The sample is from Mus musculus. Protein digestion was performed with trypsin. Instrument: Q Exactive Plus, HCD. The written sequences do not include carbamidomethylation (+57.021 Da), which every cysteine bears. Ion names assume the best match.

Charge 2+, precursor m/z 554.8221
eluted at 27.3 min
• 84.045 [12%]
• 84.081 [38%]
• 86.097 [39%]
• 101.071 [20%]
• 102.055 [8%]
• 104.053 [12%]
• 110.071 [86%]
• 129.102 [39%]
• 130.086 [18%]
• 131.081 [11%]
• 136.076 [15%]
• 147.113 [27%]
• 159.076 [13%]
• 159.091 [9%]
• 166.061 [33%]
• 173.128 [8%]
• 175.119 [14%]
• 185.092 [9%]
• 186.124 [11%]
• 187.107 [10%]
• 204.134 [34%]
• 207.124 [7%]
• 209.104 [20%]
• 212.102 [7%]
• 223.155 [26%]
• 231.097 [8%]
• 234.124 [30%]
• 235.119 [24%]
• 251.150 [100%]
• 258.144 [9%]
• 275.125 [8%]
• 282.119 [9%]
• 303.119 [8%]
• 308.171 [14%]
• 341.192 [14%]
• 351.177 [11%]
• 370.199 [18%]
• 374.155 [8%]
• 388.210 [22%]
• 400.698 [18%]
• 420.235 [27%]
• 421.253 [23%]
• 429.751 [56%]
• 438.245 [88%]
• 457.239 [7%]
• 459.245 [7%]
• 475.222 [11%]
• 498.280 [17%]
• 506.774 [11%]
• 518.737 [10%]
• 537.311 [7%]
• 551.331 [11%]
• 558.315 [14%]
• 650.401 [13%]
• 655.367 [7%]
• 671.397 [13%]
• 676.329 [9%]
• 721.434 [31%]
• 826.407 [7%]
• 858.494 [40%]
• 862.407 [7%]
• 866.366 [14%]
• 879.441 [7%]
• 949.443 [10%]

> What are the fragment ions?
147.113 = y1 +K | 204.134 = y2 +G | 341.192 = y3 +H | 438.245 = y4 +P | 551.331 = y5 +I | 650.401 = y6 +V | 721.434 = y7 +A | 858.494 = y8 +H | 429.751 = y8^2 | 498.280 = y9^2 +H | 251.150 = b2 +LH | 388.210 = b3 +H | 459.245 = b4 +A | 558.315 = b5 +V | 671.397 = b6 +I | 129.102 = y1-H2O | 130.086 = y1-NH3 | 186.124 = y2-H2O | 187.107 = y2-NH3 | 420.235 = y4-H2O | 370.199 = b3-H2O | 223.155 = a2 | 207.124 = PH-CO internal | 209.104 = HA internal | 235.119 = PH internal | 275.125 = HH internal | 308.171 = HAV internal | 421.253 = HAVI internal | 84.081 = imm. K-NH3 | 86.097 = imm. L/I | 110.071 = imm. H

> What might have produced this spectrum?
* LHHAVIPHGK (99%)

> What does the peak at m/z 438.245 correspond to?
At m/z 438.245 the ion is y4, which denotes the last 4 residues (PHGK), charge 1+.